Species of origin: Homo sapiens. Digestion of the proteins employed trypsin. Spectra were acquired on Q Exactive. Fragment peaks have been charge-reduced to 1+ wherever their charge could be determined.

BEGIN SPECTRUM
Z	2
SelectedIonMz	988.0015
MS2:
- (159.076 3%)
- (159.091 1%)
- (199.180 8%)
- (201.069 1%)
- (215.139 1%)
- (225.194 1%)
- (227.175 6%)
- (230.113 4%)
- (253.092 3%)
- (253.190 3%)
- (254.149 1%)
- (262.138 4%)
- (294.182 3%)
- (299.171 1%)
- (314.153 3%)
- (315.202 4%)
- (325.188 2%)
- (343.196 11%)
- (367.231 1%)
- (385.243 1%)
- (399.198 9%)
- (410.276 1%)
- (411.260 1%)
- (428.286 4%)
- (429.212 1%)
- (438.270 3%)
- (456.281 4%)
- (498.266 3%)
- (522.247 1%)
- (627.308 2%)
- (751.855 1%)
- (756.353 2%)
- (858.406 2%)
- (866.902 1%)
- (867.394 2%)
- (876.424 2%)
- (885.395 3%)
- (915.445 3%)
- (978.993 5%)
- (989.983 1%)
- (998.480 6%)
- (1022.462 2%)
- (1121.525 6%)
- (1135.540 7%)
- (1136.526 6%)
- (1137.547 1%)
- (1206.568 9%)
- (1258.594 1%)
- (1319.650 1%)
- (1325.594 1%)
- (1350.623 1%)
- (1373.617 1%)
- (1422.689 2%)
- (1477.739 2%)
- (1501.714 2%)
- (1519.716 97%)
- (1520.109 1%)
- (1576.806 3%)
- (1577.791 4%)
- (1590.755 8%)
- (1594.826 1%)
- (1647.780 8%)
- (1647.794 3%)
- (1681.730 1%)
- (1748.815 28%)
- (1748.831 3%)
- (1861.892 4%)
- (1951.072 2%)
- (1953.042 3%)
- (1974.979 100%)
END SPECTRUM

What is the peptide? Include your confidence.
ILTGAPCLAHLEEEVHDK (99%)

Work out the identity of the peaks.
y(2) +DK 262.138
y(3) +H 399.198
y(4) +V 498.266
y(5) +E 627.308
y(6) +E 756.353
y(7) +E 885.395
y(8) +L 998.480
y(9) +H 1135.540
y(10) +A 1206.568
y(11) +L 1319.650
y(13) +PC 1519.716
y(14) +A 1590.755
y(15) +G 1647.780
y(16) +T 1748.831
y(17) +L 1861.892
b(2) +IL 227.175
b(4) +TG 385.243
b(5) +A 456.281
b(14) 1477.739
b(15) +V 1576.806
y(7)-18 867.394
y(13)-18 1501.714
y(13)-17(2+) 751.855
b(4)-18 367.231
b(5)-18 438.270
a(2) 199.180
a(5) 428.286
precursor-18(2+) 978.993
precursor 1974.979
int. TG 159.076
int. PC 201.069
int. LT 215.139
int. TGA 230.113
int. HD 253.092
int. PCL 314.153
int. LTGA 343.196
int. PCLAH 522.247

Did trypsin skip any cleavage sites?
No site was missed.

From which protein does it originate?
Serine/threonine-protein kinase/endoribonuclease IRE2 (ERN2, Q76MJ5), residues 734 to 751.

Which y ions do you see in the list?
y2, y3, y4, y5, y6, y7, y8, y9, y10, y11, y13, y14, y15, y16 and y17.

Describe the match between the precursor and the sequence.
The calculated m/z equals 988.0013; accordingly, the error equals +0.2 ppm.